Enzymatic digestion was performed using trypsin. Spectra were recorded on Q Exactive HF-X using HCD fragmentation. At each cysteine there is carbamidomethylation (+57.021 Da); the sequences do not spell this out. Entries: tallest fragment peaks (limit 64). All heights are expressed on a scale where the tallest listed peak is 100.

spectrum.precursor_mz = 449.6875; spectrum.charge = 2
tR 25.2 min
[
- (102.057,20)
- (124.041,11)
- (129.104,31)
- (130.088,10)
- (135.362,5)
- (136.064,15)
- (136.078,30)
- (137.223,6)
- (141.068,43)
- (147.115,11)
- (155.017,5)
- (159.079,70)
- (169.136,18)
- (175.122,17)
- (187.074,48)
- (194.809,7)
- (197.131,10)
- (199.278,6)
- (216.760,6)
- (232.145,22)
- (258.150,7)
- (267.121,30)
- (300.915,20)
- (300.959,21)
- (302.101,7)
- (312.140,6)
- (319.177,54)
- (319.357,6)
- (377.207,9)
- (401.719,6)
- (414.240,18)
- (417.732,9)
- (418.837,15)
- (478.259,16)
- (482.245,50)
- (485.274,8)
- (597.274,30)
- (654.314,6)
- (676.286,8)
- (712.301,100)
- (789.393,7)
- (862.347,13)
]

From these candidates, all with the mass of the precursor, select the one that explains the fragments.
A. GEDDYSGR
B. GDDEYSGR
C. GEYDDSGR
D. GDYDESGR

The answer is A.

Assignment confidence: near certain
Fragment assignments: 102.057 E immonium, 136.078 Y immonium, 159.079 a2, 175.122 y1, 187.074 b2, 232.145 y2, 302.101 b3, 319.177 y3, 482.245 y4, 597.274 y5, 712.301 y6